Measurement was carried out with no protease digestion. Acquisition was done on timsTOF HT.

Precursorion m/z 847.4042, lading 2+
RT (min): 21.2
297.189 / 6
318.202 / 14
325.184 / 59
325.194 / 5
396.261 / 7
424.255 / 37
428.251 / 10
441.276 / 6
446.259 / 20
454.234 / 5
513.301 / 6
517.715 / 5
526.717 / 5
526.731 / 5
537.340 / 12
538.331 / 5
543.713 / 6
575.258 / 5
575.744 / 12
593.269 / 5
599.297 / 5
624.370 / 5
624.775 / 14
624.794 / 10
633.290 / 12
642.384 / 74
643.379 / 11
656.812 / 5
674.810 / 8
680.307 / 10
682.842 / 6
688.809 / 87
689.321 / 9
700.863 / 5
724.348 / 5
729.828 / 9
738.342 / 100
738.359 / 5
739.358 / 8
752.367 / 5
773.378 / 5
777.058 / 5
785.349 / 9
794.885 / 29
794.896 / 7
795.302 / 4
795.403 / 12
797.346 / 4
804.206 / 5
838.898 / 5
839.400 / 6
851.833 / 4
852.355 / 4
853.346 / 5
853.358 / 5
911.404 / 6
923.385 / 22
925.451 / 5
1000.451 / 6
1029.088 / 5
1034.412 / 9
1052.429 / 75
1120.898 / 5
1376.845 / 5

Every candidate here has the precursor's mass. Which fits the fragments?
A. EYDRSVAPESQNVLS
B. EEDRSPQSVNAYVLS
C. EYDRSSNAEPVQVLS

C fits best.

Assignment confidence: 0.99
Labelled peaks:
318.202 y3
446.259 y4
642.384 y6
852.355 b7
923.385 b8
1052.429 b9
526.717 b9^2
624.775 b11^2
688.809 b12^2
738.342 b13^2
794.885 b14^2
428.251 y4-H2O
624.370 y6-H2O
1034.412 b9-H2O
517.715 b9-H2O^2
729.828 b13-NH3^2
838.898 parent-NH3^2
424.255 internal PVQV
537.340 internal PVQVL
839.400 parent-NH3^2 isotope
853.358 b7 isotope